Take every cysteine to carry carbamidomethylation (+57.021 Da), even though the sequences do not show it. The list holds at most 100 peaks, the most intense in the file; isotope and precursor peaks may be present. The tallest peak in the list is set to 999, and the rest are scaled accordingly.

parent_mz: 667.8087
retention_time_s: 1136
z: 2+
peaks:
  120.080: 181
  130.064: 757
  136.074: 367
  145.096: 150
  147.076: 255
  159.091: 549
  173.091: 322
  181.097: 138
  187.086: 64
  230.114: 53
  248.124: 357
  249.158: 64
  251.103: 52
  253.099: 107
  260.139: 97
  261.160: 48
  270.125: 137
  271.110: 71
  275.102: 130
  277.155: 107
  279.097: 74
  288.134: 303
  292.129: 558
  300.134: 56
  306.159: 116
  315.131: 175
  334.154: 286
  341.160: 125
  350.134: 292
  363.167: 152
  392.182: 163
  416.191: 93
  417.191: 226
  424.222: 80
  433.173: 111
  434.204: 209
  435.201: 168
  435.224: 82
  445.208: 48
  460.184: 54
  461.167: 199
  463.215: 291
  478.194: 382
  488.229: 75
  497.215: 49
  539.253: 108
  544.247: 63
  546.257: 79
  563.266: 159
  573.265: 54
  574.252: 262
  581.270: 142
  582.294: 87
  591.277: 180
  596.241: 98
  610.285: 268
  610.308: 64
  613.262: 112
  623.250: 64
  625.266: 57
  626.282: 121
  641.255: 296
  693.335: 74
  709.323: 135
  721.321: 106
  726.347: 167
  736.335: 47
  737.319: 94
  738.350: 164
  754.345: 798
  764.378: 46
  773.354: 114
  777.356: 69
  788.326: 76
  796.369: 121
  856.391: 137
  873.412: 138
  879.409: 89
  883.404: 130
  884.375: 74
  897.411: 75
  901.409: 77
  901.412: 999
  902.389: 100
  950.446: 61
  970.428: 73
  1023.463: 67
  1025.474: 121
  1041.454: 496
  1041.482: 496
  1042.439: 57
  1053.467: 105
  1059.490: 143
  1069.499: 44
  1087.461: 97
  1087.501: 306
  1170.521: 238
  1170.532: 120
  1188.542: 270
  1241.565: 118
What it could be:
1. YQADYLFWTAG	firm
Modified residues: none | Elemental formula: C65H83N13O18 | Calculated monoisotopic mass: 1333.5979 Da | Precursor error: +3.7 ppm | Share of listed intensity explained: 48% | Taxon: Pseudomonas syringae | Observed mass: 1333.603 Da
Peaks accounted for:
147.08: y2
248.12: y3
434.20: y4
581.27: y5
292.13: b2
363.17: b3
478.19: b4
641.26: b5
754.35: b6
901.41: b7
1087.50: b8
1188.54: b9
230.11: y3-H2O
416.19: y4-H2O
563.27: y5-H2O
1025.47: y9-H2O
275.10: b2-NH3
460.18: b4-H2O
461.17: b4-NH3
623.25: b5-H2O
736.34: b6-H2O
737.32: b6-NH3
883.40: b7-H2O
884.38: b7-NH3
1170.52: b9-H2O
1241.57: b10-H2O
613.26: a5
726.35: a6
873.41: a7
1059.49: a8
315.13: QAD internal
350.13: ADY internal
392.18: DYL internal
417.19: FWT-H2O internal
424.22: YLF internal
435.20: FWT internal
539.25: DYLF internal
120.08: immonium F
136.07: immonium Y
159.09: immonium W

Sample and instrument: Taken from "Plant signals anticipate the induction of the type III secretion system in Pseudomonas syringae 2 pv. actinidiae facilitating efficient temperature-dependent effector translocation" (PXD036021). Taxonomy: Pseudomonas syringae. Cleavage enzyme: trypsin. Which instrument? TripleTOF 5600.